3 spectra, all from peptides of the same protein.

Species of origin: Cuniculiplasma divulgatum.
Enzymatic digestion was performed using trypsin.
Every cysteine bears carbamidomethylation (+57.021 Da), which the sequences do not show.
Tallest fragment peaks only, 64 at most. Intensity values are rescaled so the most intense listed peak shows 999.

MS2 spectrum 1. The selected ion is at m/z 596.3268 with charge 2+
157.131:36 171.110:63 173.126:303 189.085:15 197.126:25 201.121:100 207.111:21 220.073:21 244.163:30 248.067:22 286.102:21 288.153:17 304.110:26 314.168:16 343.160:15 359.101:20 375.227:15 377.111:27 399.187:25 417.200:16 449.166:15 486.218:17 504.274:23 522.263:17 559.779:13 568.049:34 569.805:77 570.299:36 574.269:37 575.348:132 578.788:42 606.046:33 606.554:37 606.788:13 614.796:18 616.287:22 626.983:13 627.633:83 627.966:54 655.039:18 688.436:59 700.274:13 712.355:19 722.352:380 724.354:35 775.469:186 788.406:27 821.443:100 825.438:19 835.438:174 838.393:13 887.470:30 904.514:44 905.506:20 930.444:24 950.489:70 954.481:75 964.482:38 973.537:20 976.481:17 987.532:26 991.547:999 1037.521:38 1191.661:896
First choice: TVSESIISTVR
P(correct): 90%
Not ruled out: -
Annotated peaks:
991.547  y9
1191.661  precursor
173.126  a2
775.469  y7
575.348  y5
201.121  b2
688.436  y6
904.514  y8
887.470  y8-NH3
399.187  b4-H2O
973.537  y9-H2O
288.153  b3
486.218  b5-H2O
417.200  b4

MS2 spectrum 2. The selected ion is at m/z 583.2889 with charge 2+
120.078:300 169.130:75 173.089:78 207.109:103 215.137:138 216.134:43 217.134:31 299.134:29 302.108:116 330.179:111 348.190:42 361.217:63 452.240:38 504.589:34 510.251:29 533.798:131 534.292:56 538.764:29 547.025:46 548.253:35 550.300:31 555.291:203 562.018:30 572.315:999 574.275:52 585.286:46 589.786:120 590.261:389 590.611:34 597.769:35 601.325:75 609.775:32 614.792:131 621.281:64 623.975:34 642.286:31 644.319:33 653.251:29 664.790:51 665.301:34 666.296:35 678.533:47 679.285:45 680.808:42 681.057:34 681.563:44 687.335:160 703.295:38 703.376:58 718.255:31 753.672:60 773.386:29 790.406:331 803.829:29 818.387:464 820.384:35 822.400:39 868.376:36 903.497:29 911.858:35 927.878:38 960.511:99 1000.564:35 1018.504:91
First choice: FSIMDPNSVR
P(correct): 99%
Not ruled out: -
Annotated peaks:
572.315  y5
818.387  y7
555.291  y5-NH3
687.335  y6
330.179  b3-H2O
207.109  a2
1018.504  y9
361.217  y3
574.275  precursor-H2O^2
348.190  b3
299.134  internal-PNS

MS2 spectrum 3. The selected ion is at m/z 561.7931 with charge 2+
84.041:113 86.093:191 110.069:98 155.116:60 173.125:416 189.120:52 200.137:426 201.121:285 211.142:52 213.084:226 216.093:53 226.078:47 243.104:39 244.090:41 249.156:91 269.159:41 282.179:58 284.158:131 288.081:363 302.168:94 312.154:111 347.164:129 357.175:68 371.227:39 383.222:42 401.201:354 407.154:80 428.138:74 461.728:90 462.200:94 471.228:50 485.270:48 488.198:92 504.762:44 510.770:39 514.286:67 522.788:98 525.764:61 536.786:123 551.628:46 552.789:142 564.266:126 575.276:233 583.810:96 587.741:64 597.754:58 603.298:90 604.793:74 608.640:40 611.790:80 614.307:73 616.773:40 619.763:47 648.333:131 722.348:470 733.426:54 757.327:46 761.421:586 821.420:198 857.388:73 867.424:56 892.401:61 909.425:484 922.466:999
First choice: TVTVFLDGDR
P(correct): 99%
Not ruled out: -
Annotated peaks:
922.466  y8
722.348  y6
288.081  internal-DGD
201.121  b2
575.276  y5
821.420  y7
552.789  precursor-H2O^2
284.158  b3-H2O
347.164  y3
302.168  b3
462.200  y4
461.728  y8^2
383.222  b4-H2O

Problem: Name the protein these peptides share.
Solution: DNA primase DnaG (dnaG, A0A1N5W8K3).

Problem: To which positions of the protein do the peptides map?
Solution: TVSESIISTVR (136-146), TVTVFLDGDR (214-223), FSIMDPNSVR (362-371).

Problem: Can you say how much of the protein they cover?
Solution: 7% of the protein: 31 of 459 residues.